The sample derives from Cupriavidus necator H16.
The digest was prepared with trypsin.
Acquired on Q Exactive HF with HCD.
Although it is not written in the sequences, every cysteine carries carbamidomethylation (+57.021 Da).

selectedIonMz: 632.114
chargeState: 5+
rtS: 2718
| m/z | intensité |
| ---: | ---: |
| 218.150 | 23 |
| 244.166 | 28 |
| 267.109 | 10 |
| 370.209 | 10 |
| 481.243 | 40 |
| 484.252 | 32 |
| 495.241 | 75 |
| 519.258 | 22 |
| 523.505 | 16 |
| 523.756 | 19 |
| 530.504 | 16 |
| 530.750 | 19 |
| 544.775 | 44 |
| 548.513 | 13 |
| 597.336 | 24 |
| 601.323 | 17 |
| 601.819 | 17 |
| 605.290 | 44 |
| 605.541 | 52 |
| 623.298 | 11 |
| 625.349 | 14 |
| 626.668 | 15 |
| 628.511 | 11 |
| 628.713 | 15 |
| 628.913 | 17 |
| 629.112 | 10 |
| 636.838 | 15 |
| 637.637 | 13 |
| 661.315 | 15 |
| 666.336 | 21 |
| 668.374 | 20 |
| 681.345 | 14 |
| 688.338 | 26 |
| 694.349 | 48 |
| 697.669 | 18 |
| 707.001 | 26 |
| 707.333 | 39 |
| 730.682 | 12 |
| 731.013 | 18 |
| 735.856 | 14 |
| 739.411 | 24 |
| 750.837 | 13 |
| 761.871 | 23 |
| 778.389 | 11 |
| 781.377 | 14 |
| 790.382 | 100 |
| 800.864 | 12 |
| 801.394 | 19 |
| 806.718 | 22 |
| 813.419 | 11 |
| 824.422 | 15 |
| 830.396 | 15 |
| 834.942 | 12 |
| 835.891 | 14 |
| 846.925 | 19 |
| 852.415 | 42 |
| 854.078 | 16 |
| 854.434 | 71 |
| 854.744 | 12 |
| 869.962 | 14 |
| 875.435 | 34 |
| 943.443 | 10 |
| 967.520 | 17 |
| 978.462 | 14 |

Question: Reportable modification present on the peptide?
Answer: No, nothing to report.

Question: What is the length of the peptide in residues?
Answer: The peptide has 29 residues.

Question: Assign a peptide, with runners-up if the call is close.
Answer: RFAAYGWHVIADVDGHDAHALDAALHEAK, confident

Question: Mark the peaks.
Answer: 218.15 y2 | 267.11 HE internal | 370.21 y7(2+) | 484.25 y4 | 495.24 b8(2+) | 519.26 y15(3+) | 544.78 b9(2+) | 597.34 y5 | 601.32 b10(2+) | 601.82 b10(2+)+i | 628.51 parent-H2O(5+) | 628.71 parent-NH3(5+) | 628.91 parent-NH3(5+)+i | 629.11 parent-NH3(5+)+2i | 636.84 b11(2+) | 637.64 b17(3+) | 661.32 b18(3+) | 666.34 b6 | 668.37 y6 | 681.35 y13(2+) | 694.35 b12(2+) | 707.00 b19(3+) | 707.33 b19(3+)+i | 730.68 b20(3+) | 731.01 b20(3+)+i | 739.41 y7 | 778.39 y15(2+) | 801.39 b14(2+) | 806.72 b22(3+) | 824.42 a7 | 830.40 b23(3+) | 835.89 y16(2+) | 852.42 b7 | 854.08 b24(3+) | 854.43 y8 | 967.52 y9 | 978.46 y19(2+)

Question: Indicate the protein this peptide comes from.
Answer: Transketolase, chromosomal (cbbTC, P21725), residues 210 to 238; number of other genes with the same peptide: 1.

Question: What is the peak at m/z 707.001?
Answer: The signal at m/z 707.001 corresponds to b19(3+), namely the first 19 residues (RFAAYGWHVIADVDGHDAH), charge 3+.

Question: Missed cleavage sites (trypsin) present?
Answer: The missed-cleavage count is 1, with no cut after R1.